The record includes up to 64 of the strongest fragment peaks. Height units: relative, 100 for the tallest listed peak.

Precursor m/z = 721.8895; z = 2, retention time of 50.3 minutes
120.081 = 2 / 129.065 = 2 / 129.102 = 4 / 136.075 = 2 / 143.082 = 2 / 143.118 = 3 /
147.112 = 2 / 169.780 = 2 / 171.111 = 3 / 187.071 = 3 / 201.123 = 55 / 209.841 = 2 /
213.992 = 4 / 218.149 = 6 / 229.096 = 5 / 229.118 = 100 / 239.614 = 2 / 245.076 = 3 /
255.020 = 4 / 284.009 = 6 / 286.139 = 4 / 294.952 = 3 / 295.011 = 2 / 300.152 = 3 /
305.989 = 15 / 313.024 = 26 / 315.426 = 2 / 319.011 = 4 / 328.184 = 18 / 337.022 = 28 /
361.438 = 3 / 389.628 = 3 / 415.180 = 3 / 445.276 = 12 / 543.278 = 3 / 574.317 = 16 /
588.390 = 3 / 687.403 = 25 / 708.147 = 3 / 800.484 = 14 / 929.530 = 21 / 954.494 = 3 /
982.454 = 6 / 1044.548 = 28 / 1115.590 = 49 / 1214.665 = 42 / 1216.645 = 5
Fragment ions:
y1-H2O	129.10
int VA-CO	143.12
y1	147.11
int VA	171.11
int AD	187.07
a2	201.12
y2	218.15
b2	229.12
int DE	245.08
int VAD	286.14
int EVA	300.15
b3	328.18
int EVAD	415.18
y4	445.28
y5	574.32
y6	687.40
y7	800.48
y8	929.53
y9	1044.55
y10	1115.59
y11	1214.67
Shortlist:
#1 VEVADELLENLAK | 99%
PTMs: none
Elemental formula: C63H107N15O23
Calculated monoisotopic mass: 1441.7664 Da
Precursor mass error: -1.4 ppm
Backbone bonds with an ion: 10 of 12
Protein match: Golgi to ER traffic protein 4 homolog (GET4, Q7L5D6)
Residues: 98-110
Precursor neutral mass: 1441.764 Da
Residues whose order the peaks leave open: V1-E2, N10-L11

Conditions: The sample analysed here came from Homo sapiens. Ion dissociation was performed by HCD.